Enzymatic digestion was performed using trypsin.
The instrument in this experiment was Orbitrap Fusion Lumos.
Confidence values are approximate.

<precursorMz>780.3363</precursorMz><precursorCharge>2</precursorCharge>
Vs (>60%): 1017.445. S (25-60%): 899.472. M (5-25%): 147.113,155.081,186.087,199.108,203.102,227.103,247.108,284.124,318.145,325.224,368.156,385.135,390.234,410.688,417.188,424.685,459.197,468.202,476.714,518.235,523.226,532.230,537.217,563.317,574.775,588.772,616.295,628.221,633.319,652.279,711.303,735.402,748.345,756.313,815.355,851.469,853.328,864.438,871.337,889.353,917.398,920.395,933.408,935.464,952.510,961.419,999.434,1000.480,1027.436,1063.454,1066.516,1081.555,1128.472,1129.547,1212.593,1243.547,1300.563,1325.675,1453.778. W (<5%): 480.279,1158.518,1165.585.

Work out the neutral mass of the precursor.
1558.658 Da, i.e. (m/z − 1.00728) × 2.

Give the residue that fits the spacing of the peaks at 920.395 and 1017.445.
The distance between the peaks is 97.050, which fits the residue mass of proline (P), 97.053.

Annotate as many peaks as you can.
mz,ion
147.113,y1 +K
390.234,y3 +KD
633.319,y5 +QD
748.345,y6 +D
920.395,y8 +GD
1017.445,y9 +P
1243.547,y11 +PE
1300.563,y12 +G
616.295,y5-NH3
999.434,y9-H2O
1128.472,y10-H2O
284.124,int GPE
385.135,int PGDD
628.221,int PGDDQD

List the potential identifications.
  AGMGPEPGDDQDKDK	0.99